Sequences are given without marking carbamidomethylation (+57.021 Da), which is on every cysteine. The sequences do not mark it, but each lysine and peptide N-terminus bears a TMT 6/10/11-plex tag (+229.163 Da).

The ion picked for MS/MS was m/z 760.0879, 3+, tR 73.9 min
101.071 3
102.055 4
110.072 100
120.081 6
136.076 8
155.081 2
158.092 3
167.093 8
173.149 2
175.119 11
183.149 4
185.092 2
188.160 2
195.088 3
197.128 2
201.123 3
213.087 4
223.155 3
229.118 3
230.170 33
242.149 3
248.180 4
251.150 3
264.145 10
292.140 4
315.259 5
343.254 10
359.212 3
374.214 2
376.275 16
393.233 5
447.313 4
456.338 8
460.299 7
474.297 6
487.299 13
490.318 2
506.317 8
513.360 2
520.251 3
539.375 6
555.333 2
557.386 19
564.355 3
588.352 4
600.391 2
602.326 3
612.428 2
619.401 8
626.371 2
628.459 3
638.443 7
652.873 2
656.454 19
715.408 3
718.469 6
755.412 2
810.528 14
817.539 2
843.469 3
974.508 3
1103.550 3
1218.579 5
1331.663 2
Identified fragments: 175.119 y1 +R; 374.214 y3 +QA; 487.299 y4 +I; 602.326 y5 +D; 715.408 y6 +L; 843.469 y7 +Q; 974.508 y8 +M; 1103.550 y9 +E; 1218.579 y10 +D; 1331.663 y11 +L; 343.254 b1 +I; 456.338 b2 +L; 557.386 b3 +T; 656.454 b4 +V; 810.528 b6 +PG; 474.297 b7^2 +H; 588.352 b9^2 +LD; 652.873 b10^2 +E; 158.092 y1-17; 539.375 b3-18; 638.443 b4-18; 315.259 a1; 628.459 a4; 155.081 int PG; 167.093 int GH-28; 195.088 int GH; 197.128 int VP; 201.123 int TV; 223.155 int HL-28; 229.118 int LD; 242.149 int QL; 251.150 int HL; 292.140 int PGH; 520.251 int PGHLD; 101.071 imm(Q); 102.055 imm(E); 110.072 imm(H); 230.170 cleaved tag
Top candidate: ILTVPGHLDEMQLDIQAR [99%]
Formula: C97[13C]4H169N26[15N]O30S; Calculated monoisotopic mass: 2277.2354 Da; Mass error: +2.8 ppm; Explained intensity: 73%; Measured neutral mass: 2277.242 Da; Stretches of unproven order: P5-G6, Q16-A17

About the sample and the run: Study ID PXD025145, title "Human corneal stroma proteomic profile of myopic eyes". Sample species: Homo sapiens. Conditions of this sample: run type: fraction series; material: corneal stroma tissue (surgical lenticule); clinical group: myopia; tmt channels: low myopia (3 pools) and high myopia (3 pools); fraction: fraction 8. Proteolysis: trypsin. Mass spectrometer Q Exactive, fragmentation HCD.